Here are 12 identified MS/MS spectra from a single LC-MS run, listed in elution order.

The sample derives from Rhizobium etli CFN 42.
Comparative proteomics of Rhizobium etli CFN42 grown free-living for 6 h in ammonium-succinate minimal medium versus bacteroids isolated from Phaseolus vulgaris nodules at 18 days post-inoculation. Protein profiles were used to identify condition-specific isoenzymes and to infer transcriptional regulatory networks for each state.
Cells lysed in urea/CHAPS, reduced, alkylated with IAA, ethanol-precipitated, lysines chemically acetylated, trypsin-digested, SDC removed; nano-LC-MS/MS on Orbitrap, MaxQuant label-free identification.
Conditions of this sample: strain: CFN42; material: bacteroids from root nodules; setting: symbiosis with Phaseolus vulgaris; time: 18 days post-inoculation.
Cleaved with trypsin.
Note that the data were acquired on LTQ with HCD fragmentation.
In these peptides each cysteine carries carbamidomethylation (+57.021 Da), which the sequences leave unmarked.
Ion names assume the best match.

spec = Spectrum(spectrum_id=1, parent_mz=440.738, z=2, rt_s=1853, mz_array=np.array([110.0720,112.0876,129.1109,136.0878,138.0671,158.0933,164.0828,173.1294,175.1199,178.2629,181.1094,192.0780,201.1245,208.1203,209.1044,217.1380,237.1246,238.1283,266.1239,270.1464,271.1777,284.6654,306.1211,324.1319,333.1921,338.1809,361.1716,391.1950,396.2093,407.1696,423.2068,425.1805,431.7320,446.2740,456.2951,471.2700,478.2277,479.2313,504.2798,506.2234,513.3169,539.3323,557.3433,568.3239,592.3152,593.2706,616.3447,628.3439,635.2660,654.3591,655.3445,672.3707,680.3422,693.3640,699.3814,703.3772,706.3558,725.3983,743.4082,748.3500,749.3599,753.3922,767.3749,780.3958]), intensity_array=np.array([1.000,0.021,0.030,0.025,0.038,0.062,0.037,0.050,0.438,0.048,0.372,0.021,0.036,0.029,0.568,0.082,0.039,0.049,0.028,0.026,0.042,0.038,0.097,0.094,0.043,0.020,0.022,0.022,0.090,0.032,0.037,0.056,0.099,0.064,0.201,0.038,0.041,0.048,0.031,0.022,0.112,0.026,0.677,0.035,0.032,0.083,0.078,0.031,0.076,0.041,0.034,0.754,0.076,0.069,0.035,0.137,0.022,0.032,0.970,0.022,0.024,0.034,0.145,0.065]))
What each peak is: 175.1199 [y1 +R], 456.2951 [y4 +PAL], 557.3433 [y5 +T], 672.3707 [y6 +D], 743.4082 [y7 +A], 209.1044 [b2 +HA], 324.1319 [b3 +D], 425.1805 [b4 +T], 593.2706 [b6 +PA], 706.3558 [b7 +L], 158.0933 [y1-17], 271.1777 [y2-17], 539.3323 [y5-18], 654.3591 [y6-18], 655.3445 [y6-17], 725.3983 [y7-18], 306.1211 [b3-18], 407.1696 [b4-18], 181.1094 [a2], 431.7320 [precursor-18(2+)], 270.1464 [TPA internal], 110.0720 [imm H], 112.0876 [imm R-17]
Best match: HADTPALR (99%)
Mods: none
Share of listed intensity explained: 74%
Bond coverage: 6 of 7
Neutral mass: 879.461 Da

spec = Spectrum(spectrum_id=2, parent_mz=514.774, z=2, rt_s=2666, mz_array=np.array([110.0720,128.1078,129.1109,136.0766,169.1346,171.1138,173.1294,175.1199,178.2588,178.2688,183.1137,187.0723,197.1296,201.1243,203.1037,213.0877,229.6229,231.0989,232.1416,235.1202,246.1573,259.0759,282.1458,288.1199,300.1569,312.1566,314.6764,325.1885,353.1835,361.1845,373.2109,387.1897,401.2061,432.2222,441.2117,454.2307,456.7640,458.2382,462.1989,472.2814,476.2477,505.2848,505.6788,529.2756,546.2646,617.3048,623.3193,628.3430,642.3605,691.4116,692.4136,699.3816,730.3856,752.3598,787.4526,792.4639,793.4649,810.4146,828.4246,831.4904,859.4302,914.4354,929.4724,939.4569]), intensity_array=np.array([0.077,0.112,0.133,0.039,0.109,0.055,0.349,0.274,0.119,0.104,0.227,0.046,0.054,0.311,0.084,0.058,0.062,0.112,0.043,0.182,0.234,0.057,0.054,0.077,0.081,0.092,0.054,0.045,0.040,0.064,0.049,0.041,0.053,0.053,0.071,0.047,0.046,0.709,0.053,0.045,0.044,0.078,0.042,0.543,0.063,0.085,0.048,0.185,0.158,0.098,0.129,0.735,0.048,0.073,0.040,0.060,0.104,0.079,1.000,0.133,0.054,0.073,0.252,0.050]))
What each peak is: 175.1199 [y1 +R], 361.1845 [y3 +GE], 458.2382 [y4 +P], 529.2756 [y5 +A], 642.3605 [y6 +L], 699.3816 [y7 +G], 828.4246 [y8 +E], 929.4724 [y9 +T], 201.1243 [b2 +VT], 387.1897 [b4 +EG], 441.2117 [y4-17], 810.4146 [y8-18], 183.1137 [b2-18], 312.1566 [b3-18], 173.1294 [a2], 171.1138 [GL internal], 187.0723 [EG internal], 203.1037 [TE-28 internal], 213.0877 [TE-18 internal], 231.0989 [TE internal], 282.1458 [EGL-18 internal], 288.1199 [TEG internal], 300.1569 [EGL internal], 401.2061 [TEGL internal]
Best match: VTEGLAPGER (99%)
Mods: none
Share of listed intensity explained: 64%
Bond coverage: 8 of 9
Neutral mass: 1027.533 Da

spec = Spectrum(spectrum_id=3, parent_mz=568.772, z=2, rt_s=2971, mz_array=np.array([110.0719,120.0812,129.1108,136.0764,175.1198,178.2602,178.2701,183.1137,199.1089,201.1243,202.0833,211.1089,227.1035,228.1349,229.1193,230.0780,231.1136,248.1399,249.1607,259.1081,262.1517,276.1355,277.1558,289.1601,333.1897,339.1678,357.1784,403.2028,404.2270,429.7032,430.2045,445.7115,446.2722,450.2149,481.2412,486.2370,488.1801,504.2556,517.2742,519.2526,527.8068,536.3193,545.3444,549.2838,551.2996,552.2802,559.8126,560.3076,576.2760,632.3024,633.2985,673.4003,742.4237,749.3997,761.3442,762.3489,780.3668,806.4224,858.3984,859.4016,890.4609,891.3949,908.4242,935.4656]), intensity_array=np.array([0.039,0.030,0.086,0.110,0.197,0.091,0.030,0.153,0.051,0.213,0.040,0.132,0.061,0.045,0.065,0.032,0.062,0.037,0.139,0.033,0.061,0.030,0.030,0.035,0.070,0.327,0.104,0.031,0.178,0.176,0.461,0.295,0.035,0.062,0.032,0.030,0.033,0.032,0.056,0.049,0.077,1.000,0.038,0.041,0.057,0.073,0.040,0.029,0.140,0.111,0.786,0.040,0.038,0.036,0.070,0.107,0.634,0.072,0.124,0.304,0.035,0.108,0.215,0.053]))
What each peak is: 175.1198 [y1 +R], 262.1517 [y2 +S], 333.1897 [y3 +A], 404.2270 [y4 +A], 519.2526 [y5 +D], 576.2760 [y6 +G], 633.2985 [y7 +G], 780.3668 [y8 +F], 908.4242 [y9 +Q], 504.2556 [y10(2+) +V], 229.1193 [b2 +EV], 357.1784 [b3 +Q], 762.3489 [y8-18], 891.3949 [y9-17], 445.7115 [y9-18(2+)], 211.1089 [b2-18], 339.1678 [b3-18], 486.2370 [b4-18], 201.1243 [a2], 228.1349 [VQ internal], 230.0780 [GGD internal], 248.1399 [QF-28 internal], 276.1355 [QF internal], 120.0812 [imm F]
Best match: EVQFGGDAASR (99%)
Mods: none
Share of listed intensity explained: 49%
Bond coverage: 10 of 10
Neutral mass: 1135.529 Da

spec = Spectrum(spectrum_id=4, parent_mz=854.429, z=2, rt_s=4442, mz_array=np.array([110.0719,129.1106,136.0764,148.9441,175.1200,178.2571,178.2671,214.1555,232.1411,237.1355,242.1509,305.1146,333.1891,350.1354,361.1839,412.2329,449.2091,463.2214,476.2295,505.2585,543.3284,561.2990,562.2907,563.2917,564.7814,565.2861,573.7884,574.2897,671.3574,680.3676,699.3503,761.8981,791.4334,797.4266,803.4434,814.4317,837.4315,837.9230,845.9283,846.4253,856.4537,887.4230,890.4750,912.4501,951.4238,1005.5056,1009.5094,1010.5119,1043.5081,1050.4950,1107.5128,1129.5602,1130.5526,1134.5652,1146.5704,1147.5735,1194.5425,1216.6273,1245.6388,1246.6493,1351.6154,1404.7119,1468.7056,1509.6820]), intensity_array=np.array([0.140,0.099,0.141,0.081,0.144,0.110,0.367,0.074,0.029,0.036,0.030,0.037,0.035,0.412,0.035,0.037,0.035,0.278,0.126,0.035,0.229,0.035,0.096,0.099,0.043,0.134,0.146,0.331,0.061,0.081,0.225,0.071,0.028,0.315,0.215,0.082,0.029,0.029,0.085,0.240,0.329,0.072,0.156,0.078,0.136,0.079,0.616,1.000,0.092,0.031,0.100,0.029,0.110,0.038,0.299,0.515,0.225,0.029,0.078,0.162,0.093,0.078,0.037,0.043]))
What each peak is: 175.1200 [y1 +R], 361.1839 [y3 +GE], 561.2990 [y5 +TV], 797.4266 [y7 +HV], 912.4501 [y8 +D], 1009.5094 [y9 +P], 505.2585 [y9(2+)], 1146.5704 [y10 +H], 573.7884 [y10(2+)], 1245.6388 [y11 +V], 350.1354 [b3 +DAY], 463.2214 [b4 +L], 562.2907 [b5 +V], 699.3503 [b6 +H], 574.2897 [b10(2+)], 1404.7119 [b13 +TVG], 564.7814 [y10-18(2+)], 671.3574 [y12-17(2+)], 1129.5602 [b10-18], 237.1355 [VH internal], 110.0719 [imm H], 136.0764 [imm Y]
Best match: DAYLVHPDHVTVGER (99%)
Mods: none
Share of listed intensity explained: 39%
Bond coverage: 10 of 14
Neutral mass: 1706.843 Da

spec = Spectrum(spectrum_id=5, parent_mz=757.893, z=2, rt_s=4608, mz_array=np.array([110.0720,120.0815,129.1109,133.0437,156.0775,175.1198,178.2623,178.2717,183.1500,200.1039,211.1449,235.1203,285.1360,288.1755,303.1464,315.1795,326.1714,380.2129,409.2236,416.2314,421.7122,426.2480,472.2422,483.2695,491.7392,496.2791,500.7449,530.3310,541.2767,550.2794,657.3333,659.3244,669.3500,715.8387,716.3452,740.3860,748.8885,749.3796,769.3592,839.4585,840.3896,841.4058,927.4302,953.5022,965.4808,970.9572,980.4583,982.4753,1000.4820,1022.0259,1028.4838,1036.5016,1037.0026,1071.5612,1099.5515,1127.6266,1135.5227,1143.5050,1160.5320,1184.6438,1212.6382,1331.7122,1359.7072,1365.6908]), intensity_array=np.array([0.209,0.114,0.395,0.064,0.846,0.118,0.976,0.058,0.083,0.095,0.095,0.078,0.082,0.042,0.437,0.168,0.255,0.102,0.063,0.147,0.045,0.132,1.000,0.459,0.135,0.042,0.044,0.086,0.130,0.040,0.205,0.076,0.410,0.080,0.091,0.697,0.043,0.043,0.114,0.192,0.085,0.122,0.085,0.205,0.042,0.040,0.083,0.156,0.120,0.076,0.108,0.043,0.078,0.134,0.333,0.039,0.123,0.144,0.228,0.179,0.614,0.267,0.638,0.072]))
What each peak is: 156.0775 [y1 +H], 303.1464 [y2 +F], 416.2314 [y3 +L], 657.3333 [b7], 421.7122 [b9(2+) +QG], 1000.4820 [b11 +AS], 500.7449 [b11(2+)], 1099.5515 [b12 +V], 550.2794 [b12(2+)], 1212.6382 [b13 +L], 1359.7072 [b14 +F], 285.1360 [y2-18], 982.4753 [b11-18], 491.7392 [b11-18(2+)], 541.2767 [b12-18(2+)], 1071.5612 [a12], 1184.6438 [a13], 1331.7122 [a14], 748.8885 [precursor-18(2+)], 749.3796 [precursor-17(2+)], 110.0720 [imm H], 120.0815 [imm F]
Best match: RAVGASDQGASVLFH (90%)
Mods: none
Share of listed intensity explained: 40%
Bond coverage: 6 of 14
Neutral mass: 1513.771 Da

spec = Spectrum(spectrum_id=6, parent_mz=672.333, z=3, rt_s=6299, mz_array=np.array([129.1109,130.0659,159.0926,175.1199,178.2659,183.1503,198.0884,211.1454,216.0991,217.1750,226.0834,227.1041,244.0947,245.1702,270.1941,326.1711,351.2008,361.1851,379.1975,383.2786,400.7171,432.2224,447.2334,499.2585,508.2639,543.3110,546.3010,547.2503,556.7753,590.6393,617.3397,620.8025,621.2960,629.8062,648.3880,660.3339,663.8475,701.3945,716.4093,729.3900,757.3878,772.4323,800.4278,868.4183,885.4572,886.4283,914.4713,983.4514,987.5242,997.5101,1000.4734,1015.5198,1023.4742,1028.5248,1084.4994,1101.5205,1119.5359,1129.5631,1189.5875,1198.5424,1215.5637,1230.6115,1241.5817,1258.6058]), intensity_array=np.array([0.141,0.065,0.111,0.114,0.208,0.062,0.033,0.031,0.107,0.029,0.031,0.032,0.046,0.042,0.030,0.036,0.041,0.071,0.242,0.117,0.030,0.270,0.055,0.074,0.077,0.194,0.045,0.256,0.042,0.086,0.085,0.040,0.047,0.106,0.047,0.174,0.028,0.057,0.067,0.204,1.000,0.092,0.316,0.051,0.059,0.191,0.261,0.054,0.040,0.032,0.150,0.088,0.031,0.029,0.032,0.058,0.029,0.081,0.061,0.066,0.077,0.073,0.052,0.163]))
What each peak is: 175.1199 [y1 +R], 361.1851 [y3 +GE], 432.2224 [y4 +A], 547.2503 [y5 +D], 660.3339 [y6 +L], 757.3878 [y7 +P], 379.1975 [y7(2+)], 886.4283 [y8 +E], 1000.4734 [y9 +N], 1101.5205 [y10 +T], 1215.5637 [y11 +N], 270.1941 [b2 +RI], 383.2786 [b3 +L], 543.3110 [b4 +C], 729.3900 [b5 +W], 800.4278 [b6 +A], 400.7171 [b6(2+)], 914.4713 [b7 +N], 1015.5198 [b8 +T], 508.2639 [b8(2+)], 1129.5631 [b9 +N], 1258.6058 [b10 +E], 629.8062 [b10(2+)], 868.4183 [y8-18], 983.4514 [y9-17], 1084.4994 [y10-17], 1198.5424 [y11-17], 997.5101 [b8-18], 499.2585 [b8-18(2+)], 556.7753 [b9-17(2+)], 1241.5817 [b10-17], 620.8025 [b10-18(2+)], 621.2960 [b10-17(2+)], 701.3945 [a5], 772.4323 [a6], 987.5242 [a8], 1230.6115 [a10], 183.1503 [PL-28 internal], 198.0884 [NT-18 internal], 211.1454 [PL internal], 216.0991 [NT internal], 226.0834 [NE-18 internal], 227.1041 [EP internal], 244.0947 [NE internal], 326.1711 [PLD internal], 159.0926 [imm W]
Best match: RILCWANTNEPLDAGER (99%)
Mods: only the fixed ones
Share of listed intensity explained: 83%
Bond coverage: 14 of 16
Neutral mass: 2013.977 Da

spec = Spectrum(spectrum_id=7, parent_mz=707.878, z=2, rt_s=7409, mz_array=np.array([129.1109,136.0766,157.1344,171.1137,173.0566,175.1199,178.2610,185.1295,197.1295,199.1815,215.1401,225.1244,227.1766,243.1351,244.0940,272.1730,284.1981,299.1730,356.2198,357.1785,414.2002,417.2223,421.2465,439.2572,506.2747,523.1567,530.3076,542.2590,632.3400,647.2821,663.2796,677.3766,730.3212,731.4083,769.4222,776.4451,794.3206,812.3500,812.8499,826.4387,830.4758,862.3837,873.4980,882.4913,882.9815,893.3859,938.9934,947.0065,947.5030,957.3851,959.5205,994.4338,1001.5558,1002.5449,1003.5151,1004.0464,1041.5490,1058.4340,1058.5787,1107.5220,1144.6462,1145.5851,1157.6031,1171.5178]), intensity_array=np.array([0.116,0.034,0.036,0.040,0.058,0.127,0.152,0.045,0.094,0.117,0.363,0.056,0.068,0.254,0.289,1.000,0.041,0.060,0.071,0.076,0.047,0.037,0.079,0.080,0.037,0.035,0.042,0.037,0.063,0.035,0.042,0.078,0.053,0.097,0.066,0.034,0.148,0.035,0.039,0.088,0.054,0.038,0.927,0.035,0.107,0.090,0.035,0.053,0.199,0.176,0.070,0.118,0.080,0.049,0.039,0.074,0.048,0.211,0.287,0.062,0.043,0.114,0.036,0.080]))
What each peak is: 175.1199 [y1 +R], 417.2223 [y4 +NAG], 530.3076 [y5 +I], 677.3766 [y6 +F], 776.4451 [y7 +V], 873.4980 [y8 +P], 1001.5558 [y9 +Q], 1058.5787 [y10 +G], 173.0566 [b2 +DG], 244.0940 [b3 +A], 357.1785 [b4 +L], 414.2002 [b5 +G], 542.2590 [b6 +Q], 1041.5490 [y10-17], 299.1730 [LGQ internal]
Best match: DGALGQPVFINAGR (99%)
Mods: none
Share of listed intensity explained: 31%
Bond coverage: 10 of 13
Neutral mass: 1413.741 Da
Looks chimeric with: ELLTYM[Oxidation]MEDPR [z=2] - 243.1351 [b2], 272.1730 [y2], 356.2198 [b3], 647.2821 [y5], 794.3206 [y6], 957.3851 [y7], 1058.4340 [y8], 1171.5178 [y9]

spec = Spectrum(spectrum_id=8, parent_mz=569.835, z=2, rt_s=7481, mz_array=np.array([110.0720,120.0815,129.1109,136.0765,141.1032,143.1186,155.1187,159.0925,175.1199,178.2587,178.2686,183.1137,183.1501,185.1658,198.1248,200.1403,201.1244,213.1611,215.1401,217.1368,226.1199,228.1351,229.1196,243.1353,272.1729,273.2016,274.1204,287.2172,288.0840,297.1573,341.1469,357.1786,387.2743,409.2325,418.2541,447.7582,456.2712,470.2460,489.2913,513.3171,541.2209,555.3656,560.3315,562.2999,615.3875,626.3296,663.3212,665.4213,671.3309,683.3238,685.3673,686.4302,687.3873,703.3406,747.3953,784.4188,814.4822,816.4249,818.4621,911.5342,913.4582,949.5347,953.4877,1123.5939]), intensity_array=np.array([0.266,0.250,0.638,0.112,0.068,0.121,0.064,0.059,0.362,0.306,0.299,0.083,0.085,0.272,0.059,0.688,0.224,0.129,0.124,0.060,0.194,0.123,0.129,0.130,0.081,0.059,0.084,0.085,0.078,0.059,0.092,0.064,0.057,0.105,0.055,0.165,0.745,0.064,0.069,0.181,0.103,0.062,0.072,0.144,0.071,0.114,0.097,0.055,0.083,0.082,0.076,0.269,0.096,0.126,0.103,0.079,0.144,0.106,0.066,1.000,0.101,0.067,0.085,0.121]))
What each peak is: 175.1199 [y1 +R], 387.2743 [y3 +VL], 615.3875 [y5 +LD], 686.4302 [y6 +A], 814.4822 [y7 +Q], 911.5342 [y8 +P], 456.2712 [y8(2+)], 228.1351 [b2 +NI], 447.7582 [y8-17(2+)], 200.1403 [a2], 297.1573 [PQA internal]
Best match: NIPQALDVLR (99%)
Mods: none
Share of listed intensity explained: 36%
Bond coverage: 6 of 9
Neutral mass: 1137.655 Da

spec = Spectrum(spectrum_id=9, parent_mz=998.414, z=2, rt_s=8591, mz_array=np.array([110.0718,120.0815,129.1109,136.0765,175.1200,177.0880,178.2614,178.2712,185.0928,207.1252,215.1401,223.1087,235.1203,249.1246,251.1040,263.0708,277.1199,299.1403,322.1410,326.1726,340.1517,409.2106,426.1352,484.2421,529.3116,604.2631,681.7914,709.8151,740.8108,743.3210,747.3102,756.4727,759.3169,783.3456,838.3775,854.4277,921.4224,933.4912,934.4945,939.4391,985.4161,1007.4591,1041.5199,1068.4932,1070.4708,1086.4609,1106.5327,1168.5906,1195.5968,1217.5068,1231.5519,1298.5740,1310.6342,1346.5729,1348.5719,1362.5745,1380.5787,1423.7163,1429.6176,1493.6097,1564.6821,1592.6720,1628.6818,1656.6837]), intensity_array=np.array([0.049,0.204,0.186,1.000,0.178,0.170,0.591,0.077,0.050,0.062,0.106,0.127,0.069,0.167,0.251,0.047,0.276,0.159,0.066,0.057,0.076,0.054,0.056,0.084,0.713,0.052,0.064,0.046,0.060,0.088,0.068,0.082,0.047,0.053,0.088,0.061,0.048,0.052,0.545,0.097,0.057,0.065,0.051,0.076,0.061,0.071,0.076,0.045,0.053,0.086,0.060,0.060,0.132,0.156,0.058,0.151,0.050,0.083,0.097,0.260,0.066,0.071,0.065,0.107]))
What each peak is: 177.0880 [y2 +SA], 340.1517 [y3 +Y], 277.1199 [b2 +FE], 743.3210 [b6], 939.4391 [b8 +PV], 1068.4932 [b9 +E], 1231.5519 [b10 +Y], 1346.5729 [b11 +D], 1493.6097 [b12 +M[Oxidation]], 747.3102 [b12(2+)], 1656.6837 [b13 +Y], 322.1410 [y3-18], 921.4224 [b8-18], 1429.6176 [b12-64], 1592.6720 [b13-64], 249.1246 [a2], 1628.6818 [a13], 326.1726 [PVE internal], 426.1352 [YDM[Oxidation] internal], 604.2631 [PVEYD internal], 110.0718 [imm H], 120.0815 [imm F], 136.0765 [imm Y]
Best match: FEMTPHPVEYDM[Oxidation]YYSA (99%)
Mods: oxidation on M12
Share of listed intensity explained: 40%
Bond coverage: 9 of 15
Neutral mass: 1994.813 Da

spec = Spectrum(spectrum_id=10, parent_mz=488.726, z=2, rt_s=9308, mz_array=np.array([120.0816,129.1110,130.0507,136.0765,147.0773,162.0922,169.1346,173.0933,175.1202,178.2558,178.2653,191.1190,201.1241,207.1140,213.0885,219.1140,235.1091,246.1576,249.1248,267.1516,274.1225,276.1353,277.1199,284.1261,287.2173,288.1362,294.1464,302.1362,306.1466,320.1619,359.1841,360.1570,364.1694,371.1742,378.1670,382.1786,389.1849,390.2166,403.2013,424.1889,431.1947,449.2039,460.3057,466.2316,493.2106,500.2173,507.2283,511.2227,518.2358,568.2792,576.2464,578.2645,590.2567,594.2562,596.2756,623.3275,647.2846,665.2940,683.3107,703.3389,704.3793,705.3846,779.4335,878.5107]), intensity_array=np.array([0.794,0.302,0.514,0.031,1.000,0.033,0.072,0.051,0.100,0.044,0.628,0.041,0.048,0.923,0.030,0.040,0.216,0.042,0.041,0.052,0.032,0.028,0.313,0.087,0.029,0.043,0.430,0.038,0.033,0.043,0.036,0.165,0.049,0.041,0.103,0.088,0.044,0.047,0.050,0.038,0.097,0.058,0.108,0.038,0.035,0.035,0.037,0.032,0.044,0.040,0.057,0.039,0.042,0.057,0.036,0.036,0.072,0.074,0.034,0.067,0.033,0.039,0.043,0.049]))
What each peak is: 147.0773 [y1 +Q], 294.1464 [y2 +F], 466.2316 [y4 +TA], 235.1091 [b2 +SF], 382.1786 [b3 +F], 511.2227 [b4 +E], 683.3107 [b6 +TA], 130.0507 [y1-17], 276.1353 [y2-18], 277.1199 [y2-17], 449.2039 [y4-17], 364.1694 [b3-18], 493.2106 [b4-18], 594.2562 [b5-18], 665.2940 [b6-18], 207.1140 [a2], 173.0933 [TA internal], 191.1190 [AF-28 internal], 219.1140 [AF internal], 284.1261 [ETA-18 internal], 302.1362 [ETA internal], 320.1619 [TAF internal], 360.1570 [FET-18 internal], 378.1670 [FET internal], 424.1889 [FFE internal], 120.0816 [imm F]
Best match: SFFETAFQ (99%)
Mods: none
Share of listed intensity explained: 67%
Bond coverage: 5 of 7
Neutral mass: 975.437 Da

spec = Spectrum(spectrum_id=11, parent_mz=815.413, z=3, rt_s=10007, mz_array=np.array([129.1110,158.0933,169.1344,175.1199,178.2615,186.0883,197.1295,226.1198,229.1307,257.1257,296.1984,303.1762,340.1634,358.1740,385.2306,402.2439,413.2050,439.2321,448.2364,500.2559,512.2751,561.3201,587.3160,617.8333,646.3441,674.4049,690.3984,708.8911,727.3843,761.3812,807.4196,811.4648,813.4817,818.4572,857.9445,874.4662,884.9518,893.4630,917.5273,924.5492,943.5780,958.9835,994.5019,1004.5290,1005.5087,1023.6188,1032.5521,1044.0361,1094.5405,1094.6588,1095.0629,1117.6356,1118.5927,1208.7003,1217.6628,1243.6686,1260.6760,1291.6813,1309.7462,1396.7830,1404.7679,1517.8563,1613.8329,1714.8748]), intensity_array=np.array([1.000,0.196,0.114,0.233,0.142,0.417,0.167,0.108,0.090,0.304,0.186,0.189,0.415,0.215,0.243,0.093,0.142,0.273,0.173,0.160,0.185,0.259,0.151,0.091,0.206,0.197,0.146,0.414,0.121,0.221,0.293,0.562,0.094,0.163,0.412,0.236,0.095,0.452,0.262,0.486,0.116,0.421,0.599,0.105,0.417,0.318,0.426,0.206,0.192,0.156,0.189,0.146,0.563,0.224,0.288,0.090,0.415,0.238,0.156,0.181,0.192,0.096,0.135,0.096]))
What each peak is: 175.1199 [y1 +R], 448.2364 [y4 +AMA], 561.3201 [y5 +L], 674.4049 [y6 +L], 811.4648 [y7 +H], 924.5492 [y8 +I], 1023.6188 [y9 +V], 1094.6588 [y10 +A], 1208.7003 [y11 +N], 1309.7462 [y12 +T], 1396.7830 [y13 +S], 1613.8329 [y15 +GC], 807.4196 [y15(2+)], 1714.8748 [y16 +T], 857.9445 [y16(2+)], 893.4630 [y17(2+) +A], 958.9835 [y18(2+) +M], 994.5019 [y19(2+) +A], 1044.0361 [y20(2+) +V], 186.0883 [b2 +NA], 257.1257 [b3 +A], 358.1740 [b4 +T], 884.9518 [y17-17(2+)], 340.1634 [b4-18], 439.2321 [b5-18], 158.0933 [a2], 229.1307 [a3]
Best match: NAATVAMATGCSTNAVIHLLAMAR (99%)
Mods: only the fixed ones
Share of listed intensity explained: 48%
Bond coverage: 19 of 23
Neutral mass: 2443.217 Da

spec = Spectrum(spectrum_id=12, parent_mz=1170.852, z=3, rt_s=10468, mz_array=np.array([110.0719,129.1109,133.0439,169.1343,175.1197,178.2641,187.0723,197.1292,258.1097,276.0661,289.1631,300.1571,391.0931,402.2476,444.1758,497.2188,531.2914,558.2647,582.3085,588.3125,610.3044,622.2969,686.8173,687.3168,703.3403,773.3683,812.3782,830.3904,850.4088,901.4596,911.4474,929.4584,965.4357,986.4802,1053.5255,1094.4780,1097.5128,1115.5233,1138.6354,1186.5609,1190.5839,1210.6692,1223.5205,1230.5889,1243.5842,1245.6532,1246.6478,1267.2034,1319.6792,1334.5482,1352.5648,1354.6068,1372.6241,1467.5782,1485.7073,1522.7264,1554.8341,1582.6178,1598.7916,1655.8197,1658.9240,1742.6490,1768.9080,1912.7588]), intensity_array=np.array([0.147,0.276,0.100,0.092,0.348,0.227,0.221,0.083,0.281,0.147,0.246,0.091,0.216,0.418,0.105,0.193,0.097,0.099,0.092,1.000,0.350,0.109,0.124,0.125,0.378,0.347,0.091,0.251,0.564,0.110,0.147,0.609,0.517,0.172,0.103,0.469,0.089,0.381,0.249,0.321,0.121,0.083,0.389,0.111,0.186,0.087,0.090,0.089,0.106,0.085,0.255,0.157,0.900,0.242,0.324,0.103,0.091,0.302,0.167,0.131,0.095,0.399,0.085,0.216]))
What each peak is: 175.1197 [y1 +R], 289.1631 [y2 +N], 402.2476 [y3 +L], 531.2914 [y4 +E], 588.3125 [y5 +G], 703.3403 [y6 +D], 850.4088 [y7 +F], 965.4357 [y8 +D], 1094.4780 [y9 +E], 1223.5205 [y10 +E], 1352.5648 [y11 +E], 1582.6178 [y13 +DD], 1742.6490 [y14 +C], 1912.7588 [y16 +GI], 497.2188 [b4], 610.3044 [b5 +L], 773.3683 [b6 +Y], 830.3904 [b7 +G], 929.4584 [b8 +V], 986.4802 [b9 +G], 1115.5233 [b10 +E], 558.2647 [b10(2+)], 1186.5609 [b11 +A], 1243.5842 [b12 +G], 622.2969 [b12(2+)], 1372.6241 [b13 +E], 686.8173 [b13(2+)], 1485.7073 [b14 +I], 1598.7916 [b15 +L], 1655.8197 [b16 +G], 1768.9080 [b17 +I], 1334.5482 [y11-18], 812.3782 [b7-18], 911.4474 [b8-18], 1097.5128 [b10-18], 1354.6068 [b13-18], 582.3085 [a5], 901.4596 [a8], 187.0723 [GE internal], 258.1097 [GEA internal], 276.0661 [CD internal], 300.1571 [GEI internal], 391.0931 [CDD internal], 110.0719 [imm H], 133.0439 [imm C(cam)], 687.3168 [b13(2+) M+1]
Best match: EVMHLYGVGEAGEILGICDDEEEDFDGELNR (99%)
Mods: only the fixed ones
Share of listed intensity explained: 84%
Bond coverage: 26 of 30
Neutral mass: 3509.534 Da